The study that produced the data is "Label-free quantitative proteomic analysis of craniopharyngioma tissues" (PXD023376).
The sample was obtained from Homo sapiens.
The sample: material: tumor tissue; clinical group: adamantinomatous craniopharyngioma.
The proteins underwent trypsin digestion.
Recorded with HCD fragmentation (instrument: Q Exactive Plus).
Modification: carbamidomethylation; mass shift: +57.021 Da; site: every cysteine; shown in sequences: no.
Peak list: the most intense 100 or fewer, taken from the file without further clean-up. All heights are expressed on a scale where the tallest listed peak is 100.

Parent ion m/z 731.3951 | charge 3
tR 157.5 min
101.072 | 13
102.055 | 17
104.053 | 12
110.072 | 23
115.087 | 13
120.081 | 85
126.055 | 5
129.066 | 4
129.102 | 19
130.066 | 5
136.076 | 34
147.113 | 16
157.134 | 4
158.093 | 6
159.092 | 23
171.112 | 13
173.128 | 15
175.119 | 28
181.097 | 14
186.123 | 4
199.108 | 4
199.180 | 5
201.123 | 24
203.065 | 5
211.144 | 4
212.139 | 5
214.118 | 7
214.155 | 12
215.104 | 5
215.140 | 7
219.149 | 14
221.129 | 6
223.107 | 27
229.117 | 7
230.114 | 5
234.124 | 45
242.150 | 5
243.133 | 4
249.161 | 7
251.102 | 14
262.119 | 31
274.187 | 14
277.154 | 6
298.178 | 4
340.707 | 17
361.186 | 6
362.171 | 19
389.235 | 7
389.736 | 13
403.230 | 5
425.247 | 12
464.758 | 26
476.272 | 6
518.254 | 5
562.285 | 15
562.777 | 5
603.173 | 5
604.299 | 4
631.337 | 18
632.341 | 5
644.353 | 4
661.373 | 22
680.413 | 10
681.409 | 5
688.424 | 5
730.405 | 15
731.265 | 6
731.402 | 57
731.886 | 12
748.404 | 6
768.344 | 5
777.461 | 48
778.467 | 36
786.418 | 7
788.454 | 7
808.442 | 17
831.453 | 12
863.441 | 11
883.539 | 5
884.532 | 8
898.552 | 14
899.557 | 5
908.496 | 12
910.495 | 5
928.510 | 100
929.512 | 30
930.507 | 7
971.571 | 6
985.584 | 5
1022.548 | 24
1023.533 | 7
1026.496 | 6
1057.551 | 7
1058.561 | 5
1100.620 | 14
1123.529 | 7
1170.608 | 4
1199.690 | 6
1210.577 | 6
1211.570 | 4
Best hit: HVPR[+0.9840]AVFVDLEPTVIDEVR
P(correct): 85%
Close rivals: none of these, probability 15%
Mods: citrullination on R4
Molecular formula: C99H158N26O30
Theoretical neutral mass: 2191.1637 Da
Error: -0.1 ppm
Bonds covered: 11 of 18
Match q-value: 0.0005
Order not shown by the fragments: H1-V6, V8-D9, T13-V14
Annotation: 102.055 Imm-E, 110.072 Imm-H, 120.081 Imm-F, 158.093 y1-NH3, 175.119 y1, 274.187 y2, 298.178 int PTV, 362.171 int FVD, 403.230 y3, 425.247 int VPR[+0.9840]A, 464.758 y8^2+, 518.254 y4, 631.337 y5, 632.341 y5 isotope, 644.353 b6-NH3, 661.373 b6, 808.442 b7, 831.453 y7, 910.495 y8-H2O, 928.510 y8, 929.512 y8 isotope, 930.507 y8 2nd isotope, 1022.548 b9, 1057.551 y9, 1058.561 y9 isotope